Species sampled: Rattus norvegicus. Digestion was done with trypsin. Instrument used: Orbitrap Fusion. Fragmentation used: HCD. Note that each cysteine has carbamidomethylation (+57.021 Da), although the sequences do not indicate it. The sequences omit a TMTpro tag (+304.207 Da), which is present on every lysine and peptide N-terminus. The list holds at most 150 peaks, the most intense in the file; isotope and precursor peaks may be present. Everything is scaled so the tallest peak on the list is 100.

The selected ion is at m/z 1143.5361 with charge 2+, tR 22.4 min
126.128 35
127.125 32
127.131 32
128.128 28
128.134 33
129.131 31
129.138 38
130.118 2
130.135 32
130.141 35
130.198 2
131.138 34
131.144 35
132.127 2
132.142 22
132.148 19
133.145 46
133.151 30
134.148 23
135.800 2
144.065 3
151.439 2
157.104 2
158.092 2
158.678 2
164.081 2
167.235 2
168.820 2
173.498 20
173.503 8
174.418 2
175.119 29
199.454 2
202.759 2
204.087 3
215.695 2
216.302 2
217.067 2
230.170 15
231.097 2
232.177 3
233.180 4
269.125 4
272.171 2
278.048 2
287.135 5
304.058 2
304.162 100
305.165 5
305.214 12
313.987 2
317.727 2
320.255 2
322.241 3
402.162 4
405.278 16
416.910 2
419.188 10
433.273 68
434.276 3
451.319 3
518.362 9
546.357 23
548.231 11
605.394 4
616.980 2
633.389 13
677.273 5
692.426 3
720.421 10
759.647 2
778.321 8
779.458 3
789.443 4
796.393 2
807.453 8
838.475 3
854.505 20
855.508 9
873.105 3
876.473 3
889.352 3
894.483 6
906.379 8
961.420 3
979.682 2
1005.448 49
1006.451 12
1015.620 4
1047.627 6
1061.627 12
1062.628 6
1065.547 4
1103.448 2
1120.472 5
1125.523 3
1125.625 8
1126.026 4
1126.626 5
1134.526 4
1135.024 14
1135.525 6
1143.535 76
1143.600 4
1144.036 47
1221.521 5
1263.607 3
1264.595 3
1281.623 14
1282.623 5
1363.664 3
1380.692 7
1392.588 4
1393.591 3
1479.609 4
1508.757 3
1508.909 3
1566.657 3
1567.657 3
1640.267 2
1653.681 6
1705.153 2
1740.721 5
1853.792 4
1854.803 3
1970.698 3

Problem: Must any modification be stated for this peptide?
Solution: Negative.

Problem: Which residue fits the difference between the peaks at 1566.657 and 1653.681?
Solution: Here the gap is 87.024, a match for serine (S) with its residue mass of 87.032.

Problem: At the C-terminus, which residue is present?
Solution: Residue: arginine (R).

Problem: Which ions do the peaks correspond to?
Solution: 304.162 [y2]; 1143.535 [prec^2]; 433.273 [b1]; 1005.448 [y8]; 1144.036 [prec^2 iso1]; 133.145 [reporter ion]; 129.138 [reporter ion]; 131.144 [reporter ion]; 130.141 [reporter ion]; 126.128 [reporter ion]; 131.138 [reporter ion]; 128.134 [reporter ion]; 127.125 [reporter ion]; 130.135 [reporter ion]; 127.131 [reporter ion]; 129.131 [reporter ion]; 133.151 [reporter ion]; 175.119 [y1]; 128.128 [reporter ion]; 134.148 [reporter ion]; 546.357 [b2]; 132.142 [reporter ion]; 132.148 [reporter ion]; 405.278 [a1]; 1281.623 [b10]; 1135.024 [prec-17^2]; 633.389 [b3]; 1006.451 [y8 iso1]; 305.214 [cleaved tag]; 548.231 [y4]; 419.188 [y3]; 720.421 [b4]; 518.362 [a2]; 778.321 [y6]; 906.379 [y7]; 807.453 [b5]; 1380.692 [b11]; 894.483 [b6]; 1135.525 [prec-17^2 iso1]; 1653.681 [y15]; 1221.521 [y10]; 1740.721 [y16]; 677.273 [y5]; 305.165 [y2 iso1]; 287.135 [y2-17]; 1120.472 [y9]; 1282.623 [b10 iso1]; 402.162 [y3-17]; 605.394 [a3]; 1853.792 [y17]; 1392.588 [y12]; 1479.609 [y13]; 1134.526 [prec-18^2]; 1065.547 [b8]; 789.443 [b5-18]; 889.352 [y7-17]; 1567.657 [y14 iso1]; 876.473 [b6-18]; 779.458 [a5]; 1854.803 [y17 iso1]; 1566.657 [y14]; 1264.595 [b10-17]; 1263.607 [b10-18]; 692.426 [a4]; 1363.664 [b11-17]; 1393.591 [y12 iso1]; 1508.757 [b12]; 434.276 [b1 iso1]; 1103.448 [y9-17]; 231.097 [TE internal]; 158.092 [y1-17]

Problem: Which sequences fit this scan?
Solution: QLSSSSGNTDVQTEEDER
Certainty: almost certain

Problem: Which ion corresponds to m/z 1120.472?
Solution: Ion y9 is the peak at m/z 1120.472: the last 9 residues (DVQTEEDER), charge 1+.

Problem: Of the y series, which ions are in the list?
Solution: y1, y2, y3, y4, y5, y6, y7, y8, y9, y10, y12, y13, y14, y15, y16 and y17.

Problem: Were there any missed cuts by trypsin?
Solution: There are none.